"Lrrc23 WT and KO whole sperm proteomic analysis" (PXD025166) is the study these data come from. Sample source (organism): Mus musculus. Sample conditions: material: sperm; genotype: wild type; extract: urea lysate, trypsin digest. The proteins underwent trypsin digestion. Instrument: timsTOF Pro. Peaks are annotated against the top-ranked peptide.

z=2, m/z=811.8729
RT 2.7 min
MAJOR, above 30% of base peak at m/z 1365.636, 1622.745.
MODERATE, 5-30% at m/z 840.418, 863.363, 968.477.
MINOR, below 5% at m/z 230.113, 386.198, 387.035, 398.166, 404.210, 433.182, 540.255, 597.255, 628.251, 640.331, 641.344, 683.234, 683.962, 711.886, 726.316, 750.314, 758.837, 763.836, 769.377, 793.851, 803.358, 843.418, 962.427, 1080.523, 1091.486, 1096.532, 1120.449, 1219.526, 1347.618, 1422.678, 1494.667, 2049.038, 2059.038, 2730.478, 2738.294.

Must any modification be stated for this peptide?
Yes. Modification entry: carbamidomethylation on the N-terminus.

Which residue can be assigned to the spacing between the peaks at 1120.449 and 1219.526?
With a residue mass of 99.068, valine (V) matches the gap of 99.077.

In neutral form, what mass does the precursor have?
Multiplying (m/z − 1.00728) by 2 gives a neutral mass of 1621.731 Da.

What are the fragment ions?
- y3, 404.210
- y5, 640.331
- y6, 769.377
- y7, 840.418
- y8, 968.477
- y9, 1096.532
- y12, 1365.636
- y13, 1494.667
- b10, 1120.449
- b11, 1219.526
- y3-H2O, 386.198
- y9-NH3++, 540.255
- y12-H2O, 1347.618
- a2, 230.113
- parent-NH3++, 803.358
- int. PGDQ, 398.166
- int. PGDQQA, 597.255

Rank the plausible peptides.
(+57.02)-AEPGDQQAEHVQEK (85%)

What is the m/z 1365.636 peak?
That peak, m/z 1365.636, is y12: the last 12 residues (PGDQQAEHVQEK), charge 1+.

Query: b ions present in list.
b10 and b11.